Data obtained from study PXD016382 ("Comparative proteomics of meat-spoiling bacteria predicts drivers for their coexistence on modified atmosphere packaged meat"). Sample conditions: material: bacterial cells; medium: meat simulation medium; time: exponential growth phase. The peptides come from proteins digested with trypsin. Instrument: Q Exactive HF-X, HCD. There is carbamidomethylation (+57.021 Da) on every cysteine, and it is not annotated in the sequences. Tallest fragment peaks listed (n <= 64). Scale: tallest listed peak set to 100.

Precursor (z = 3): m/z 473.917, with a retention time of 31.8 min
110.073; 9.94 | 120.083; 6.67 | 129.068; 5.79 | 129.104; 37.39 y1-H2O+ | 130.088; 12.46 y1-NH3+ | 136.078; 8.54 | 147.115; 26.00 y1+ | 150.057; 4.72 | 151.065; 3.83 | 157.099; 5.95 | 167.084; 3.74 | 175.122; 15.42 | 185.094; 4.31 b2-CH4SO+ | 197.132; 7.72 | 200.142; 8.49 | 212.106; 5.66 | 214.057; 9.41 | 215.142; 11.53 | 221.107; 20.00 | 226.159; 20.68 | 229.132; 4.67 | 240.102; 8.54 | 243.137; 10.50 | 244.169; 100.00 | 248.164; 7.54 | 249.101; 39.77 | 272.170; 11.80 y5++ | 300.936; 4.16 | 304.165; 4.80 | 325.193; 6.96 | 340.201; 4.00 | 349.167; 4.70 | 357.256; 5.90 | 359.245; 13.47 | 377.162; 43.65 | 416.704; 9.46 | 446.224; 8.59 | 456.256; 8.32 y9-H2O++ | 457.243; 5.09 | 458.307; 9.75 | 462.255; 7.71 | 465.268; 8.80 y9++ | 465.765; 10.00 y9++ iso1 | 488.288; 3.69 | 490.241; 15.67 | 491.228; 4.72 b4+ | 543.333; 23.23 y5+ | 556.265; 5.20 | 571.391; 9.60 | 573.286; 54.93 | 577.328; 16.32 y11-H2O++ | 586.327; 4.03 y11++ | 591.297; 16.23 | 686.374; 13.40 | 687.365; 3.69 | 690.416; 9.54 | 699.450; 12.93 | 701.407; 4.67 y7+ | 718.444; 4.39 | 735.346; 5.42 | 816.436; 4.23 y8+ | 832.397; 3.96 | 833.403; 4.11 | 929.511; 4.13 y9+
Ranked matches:
1. TM[Oxidation]IELDGTPNKGK | 90%
PTMs: oxidation on M2
Intensity explained: 23%
Bond coverage: 6 of 12
Order taken from the database: T1-M2, I3-E4, G7-T8, P9-G12